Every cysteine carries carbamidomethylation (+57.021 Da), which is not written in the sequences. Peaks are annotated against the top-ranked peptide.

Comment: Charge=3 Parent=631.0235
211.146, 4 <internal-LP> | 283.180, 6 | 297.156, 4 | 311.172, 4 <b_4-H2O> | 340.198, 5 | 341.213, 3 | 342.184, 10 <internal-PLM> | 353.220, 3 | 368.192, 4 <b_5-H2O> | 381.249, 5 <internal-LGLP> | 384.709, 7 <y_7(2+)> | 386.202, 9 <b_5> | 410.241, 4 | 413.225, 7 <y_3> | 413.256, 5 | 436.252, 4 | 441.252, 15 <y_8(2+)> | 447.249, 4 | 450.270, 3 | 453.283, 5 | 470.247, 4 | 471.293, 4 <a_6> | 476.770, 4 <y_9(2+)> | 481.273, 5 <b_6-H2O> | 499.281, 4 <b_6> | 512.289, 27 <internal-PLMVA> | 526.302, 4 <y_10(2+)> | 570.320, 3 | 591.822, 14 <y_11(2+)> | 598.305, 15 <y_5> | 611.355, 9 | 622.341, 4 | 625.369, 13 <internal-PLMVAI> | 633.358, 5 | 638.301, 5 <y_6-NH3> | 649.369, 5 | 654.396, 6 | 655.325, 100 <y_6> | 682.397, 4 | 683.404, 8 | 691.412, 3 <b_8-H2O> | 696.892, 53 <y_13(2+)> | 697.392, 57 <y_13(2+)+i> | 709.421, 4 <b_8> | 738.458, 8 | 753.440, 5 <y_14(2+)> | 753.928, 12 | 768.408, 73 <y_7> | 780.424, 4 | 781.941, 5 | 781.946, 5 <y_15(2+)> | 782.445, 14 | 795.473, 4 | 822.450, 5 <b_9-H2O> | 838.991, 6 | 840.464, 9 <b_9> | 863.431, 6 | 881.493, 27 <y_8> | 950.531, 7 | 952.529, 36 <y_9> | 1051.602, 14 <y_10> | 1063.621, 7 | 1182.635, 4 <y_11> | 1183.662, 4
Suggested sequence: AGSLGLPLMVAIIGGQTHR (confidence 99%)
Mods: none; Molecular formula: C83H143N25O23S; Share of listed intensity explained: 76%; Backbone bonds with an ion: 11 of 18; Precursor neutral mass: 1890.049 Da; Stretches of unproven order: A1-L4, P7-L8, G15-Q16, T17-R19

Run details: In terms of species, the sample is from Flavobacterium sp. F52. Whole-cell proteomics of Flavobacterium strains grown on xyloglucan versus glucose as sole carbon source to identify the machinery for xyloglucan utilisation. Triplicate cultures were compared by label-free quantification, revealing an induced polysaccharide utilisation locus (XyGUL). Sample conditions: material: whole cells; medium: minimal A medium with glucose. Protein digestion was performed with trypsin. Spectra from Orbitrap Fusion.